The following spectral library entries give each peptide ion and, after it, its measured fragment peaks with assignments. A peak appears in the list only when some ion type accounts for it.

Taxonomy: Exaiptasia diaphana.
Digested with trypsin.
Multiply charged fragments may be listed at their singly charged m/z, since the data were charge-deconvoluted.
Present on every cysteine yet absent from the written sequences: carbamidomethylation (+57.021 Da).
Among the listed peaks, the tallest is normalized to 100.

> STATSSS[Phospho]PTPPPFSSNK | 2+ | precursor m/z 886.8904
873.446;100 y8
1071.545;30 y10
776.392;16 y7
1140.569;15 y11-H3PO4
679.342;12 y6
430.192;11 b5-H2O
435.219;10 y4
242.113;9 b3-H2O
1412.607;9 y13
882.321;8 b9-H2O
1325.577;7 y12
348.187;6 y3
1238.544;6 y11
361.172;5 b4
343.161;5 b4-H2O
1227.604;5 y12-H3PO4
748.323;5 y14-H2O++
448.204;4 b5
189.087;4 b2
171.076;4 b2-H2O
129.102;4 y1-H2O
757.333;4 y14++
261.155;3 y2
855.436;3 y8-H2O
974.493;3 y9
1053.535;3 y10-H2O
147.113;3 y1
173.092;2 int(TA)
582.288;1 y5
Probability correct: 99%